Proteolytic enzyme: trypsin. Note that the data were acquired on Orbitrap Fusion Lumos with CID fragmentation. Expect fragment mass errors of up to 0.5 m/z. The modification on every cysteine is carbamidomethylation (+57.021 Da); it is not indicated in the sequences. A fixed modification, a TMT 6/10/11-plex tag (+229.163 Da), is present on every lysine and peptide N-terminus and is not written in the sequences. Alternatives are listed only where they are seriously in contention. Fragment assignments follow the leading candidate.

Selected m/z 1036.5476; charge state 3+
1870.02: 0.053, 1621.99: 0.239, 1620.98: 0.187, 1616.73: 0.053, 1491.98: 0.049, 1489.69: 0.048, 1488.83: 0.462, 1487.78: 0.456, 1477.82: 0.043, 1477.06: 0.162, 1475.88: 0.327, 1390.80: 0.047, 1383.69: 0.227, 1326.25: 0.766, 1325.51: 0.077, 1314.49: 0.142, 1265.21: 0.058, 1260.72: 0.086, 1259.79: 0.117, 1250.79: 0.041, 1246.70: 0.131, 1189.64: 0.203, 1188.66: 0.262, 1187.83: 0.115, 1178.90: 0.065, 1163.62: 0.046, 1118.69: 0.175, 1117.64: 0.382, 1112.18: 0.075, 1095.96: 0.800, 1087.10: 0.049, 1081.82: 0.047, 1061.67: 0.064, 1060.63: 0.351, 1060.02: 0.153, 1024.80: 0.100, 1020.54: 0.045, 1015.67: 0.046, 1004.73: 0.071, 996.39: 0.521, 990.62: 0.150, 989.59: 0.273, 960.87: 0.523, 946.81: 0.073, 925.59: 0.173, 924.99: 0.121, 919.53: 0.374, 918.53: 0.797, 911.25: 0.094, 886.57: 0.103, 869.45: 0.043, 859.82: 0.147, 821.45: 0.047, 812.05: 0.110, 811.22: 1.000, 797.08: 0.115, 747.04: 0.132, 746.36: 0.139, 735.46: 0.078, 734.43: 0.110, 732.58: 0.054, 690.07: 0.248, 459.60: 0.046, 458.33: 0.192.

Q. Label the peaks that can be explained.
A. b_2 at 458.33 | b_11++ at 690.07 | y_8 at 734.43 | b_12++ at 746.36 | b_13++ at 811.22 | y_9 at 821.45 | b_6-NH3 at 869.45 | b_6 at 886.57 | y_10 at 918.53 | y_10 M+1 at 919.53 | b_15++ at 924.99 | b_16++ at 960.87 | y_11 at 989.59 | y_11 M+1 at 990.62 | b_17++ at 996.39 | b_18-H2O++ at 1015.67 | b_18++ at 1024.80 | b_19++ at 1060.02 | y_12 at 1060.63 | y_12 M+1 at 1061.67 | b_20++ at 1095.96 | y_13 at 1117.64 | y_13 M+1 at 1118.69 | b_22-H2O++ at 1178.90 | b_22++ at 1187.83 | y_14 at 1188.66 | b_10 at 1250.79 | y_15 at 1259.79 | y_15 M+1 at 1260.72 | y_29++ at 1383.69 | y_16 at 1390.80 | y_17 at 1487.78 | y_17 M+1 at 1488.83 | b_12 at 1491.98 | y_18 at 1616.73 | b_13 at 1620.98

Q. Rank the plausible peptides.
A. LDGSQRPPAVQLEPMAAGAAPSPGPGPGPR (0.99)

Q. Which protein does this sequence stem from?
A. PWWP domain-containing DNA repair factor 3A (PWWP3A, Q2TAK8), residues 305 to 334.

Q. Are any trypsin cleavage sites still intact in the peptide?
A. The peptide contains none.

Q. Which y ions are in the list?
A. y8, y9, y10, y11, y12, y13, y14, y15, y16, y17, y18 and y29.

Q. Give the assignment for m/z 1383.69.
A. For m/z 1383.69, the assignment is y_29++: the last 29 residues (DGSQRPPAVQLEPMAAGAAPSPGPGPGPR), charge 2+.